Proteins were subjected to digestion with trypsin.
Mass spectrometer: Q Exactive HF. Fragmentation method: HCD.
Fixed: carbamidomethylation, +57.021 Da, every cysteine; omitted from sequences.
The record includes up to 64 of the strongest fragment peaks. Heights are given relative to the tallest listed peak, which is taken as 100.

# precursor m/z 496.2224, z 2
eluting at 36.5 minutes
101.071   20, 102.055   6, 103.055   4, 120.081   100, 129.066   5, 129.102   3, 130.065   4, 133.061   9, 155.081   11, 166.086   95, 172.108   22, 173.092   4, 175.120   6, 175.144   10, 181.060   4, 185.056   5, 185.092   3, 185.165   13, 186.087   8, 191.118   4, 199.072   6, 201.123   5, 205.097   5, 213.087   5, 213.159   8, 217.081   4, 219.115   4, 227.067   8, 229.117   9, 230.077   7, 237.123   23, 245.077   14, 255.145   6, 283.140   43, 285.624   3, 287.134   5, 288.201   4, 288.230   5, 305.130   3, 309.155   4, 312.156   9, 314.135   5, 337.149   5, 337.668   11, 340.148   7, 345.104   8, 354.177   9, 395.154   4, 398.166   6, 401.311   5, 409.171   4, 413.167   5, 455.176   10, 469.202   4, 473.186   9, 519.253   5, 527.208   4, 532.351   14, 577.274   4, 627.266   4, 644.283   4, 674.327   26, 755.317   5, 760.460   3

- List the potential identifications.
  EDIDPGQAF - 0.98

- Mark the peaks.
  101.07 imm. Q; 102.06 a1; 120.08 imm. F; 155.08 int. PG; 166.09 y1; 185.09 int. DP-CO; 186.09 int. GQ; 201.12 int. DI-CO; 213.09 int. DP; 217.08 a2; 227.07 b2-H2O; 229.12 int. DI; 237.12 y2; 245.08 b2; 283.14 int. PGQ; 340.15 b3-H2O; 354.18 int. PGQA; 398.17 int. DPGQ; 455.18 b4-H2O; 473.19 b4; 519.25 y5; 627.27 b6; 755.32 b7

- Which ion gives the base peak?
  The peak at m/z 120.081 comes from imm. F, that is, the immonium ion of phenylalanine.

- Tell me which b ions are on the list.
  b2, b4, b6 and b7.

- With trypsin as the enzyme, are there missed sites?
  None were missed.